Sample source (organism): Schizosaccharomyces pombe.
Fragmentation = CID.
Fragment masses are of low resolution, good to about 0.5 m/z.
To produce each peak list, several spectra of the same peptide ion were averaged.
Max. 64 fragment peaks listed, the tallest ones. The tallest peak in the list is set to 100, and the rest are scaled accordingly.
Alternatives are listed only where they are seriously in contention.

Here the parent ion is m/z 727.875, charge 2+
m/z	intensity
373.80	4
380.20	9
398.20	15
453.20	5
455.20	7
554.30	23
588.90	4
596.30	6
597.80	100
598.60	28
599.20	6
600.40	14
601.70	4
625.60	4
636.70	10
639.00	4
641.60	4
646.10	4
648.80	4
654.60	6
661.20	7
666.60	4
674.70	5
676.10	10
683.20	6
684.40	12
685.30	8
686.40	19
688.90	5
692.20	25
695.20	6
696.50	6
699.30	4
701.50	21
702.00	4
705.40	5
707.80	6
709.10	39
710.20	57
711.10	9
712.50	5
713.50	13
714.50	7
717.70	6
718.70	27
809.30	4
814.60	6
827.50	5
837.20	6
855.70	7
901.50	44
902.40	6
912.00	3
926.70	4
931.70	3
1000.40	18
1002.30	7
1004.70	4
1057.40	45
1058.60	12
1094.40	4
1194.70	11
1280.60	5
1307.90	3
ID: FIHGVSTLFYDR [0.99]
Calculated mass: 1453.7354 Da
Bonds covered: 8 of 11
Protein match: Vacuolar transporter chaperone complex subunit 4 (vtc4, P78810)
Organism: Schizosaccharomyces pombe
Peak annotations:
380.20 → b3-H2O
398.20 → b3
453.20 → y3
455.20 → b4
554.30 → b5
597.80 → y10++
600.40 → y4
713.50 → y5
714.50 → y5 isotope
718.70 → prec-H2O++
827.50 → a8
901.50 → y7
902.40 → y7 isotope
1000.40 → y8
1057.40 → y9
1058.60 → y9 isotope
1194.70 → y10
1280.60 → b11